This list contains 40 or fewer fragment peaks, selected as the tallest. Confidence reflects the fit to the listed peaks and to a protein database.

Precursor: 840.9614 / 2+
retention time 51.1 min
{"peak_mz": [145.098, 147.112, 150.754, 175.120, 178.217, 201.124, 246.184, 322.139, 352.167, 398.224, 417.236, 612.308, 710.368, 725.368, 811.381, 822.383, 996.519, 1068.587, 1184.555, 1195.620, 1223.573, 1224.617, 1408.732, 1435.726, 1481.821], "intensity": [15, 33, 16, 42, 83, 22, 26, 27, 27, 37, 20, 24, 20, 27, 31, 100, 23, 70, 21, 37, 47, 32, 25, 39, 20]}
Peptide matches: {"SLATLAQSAAASELVVK with a sodium ion in place of a proton (+21.982 Da) (unlocalised)": "tentative, 40%", "none of these": "tentative, 60%"}
What each peak is: y1 = 147.11, b2 = 201.12, y2 = 246.18, y10 = 996.52, y12 = 1195.62, b13 = 1223.57, b15 = 1435.73

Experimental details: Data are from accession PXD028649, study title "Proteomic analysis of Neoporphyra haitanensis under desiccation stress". Sampled organism(s): Pyropia haitanensis. Freeze-dried thalli lysed in SDT buffer, acetone-precipitated, trypsin-digested, desalted; peptides fractionated and analysed by nano-LC (Easy-nLC 1200, PepMap C18) MS/MS on an Orbitrap Fusion Lumos; label-free quantification. The sample: material: thalli; treatment: desiccation to 5% relative water content. Cleaved with trypsin. Mass spectrometer Orbitrap Fusion Lumos, fragmentation HCD.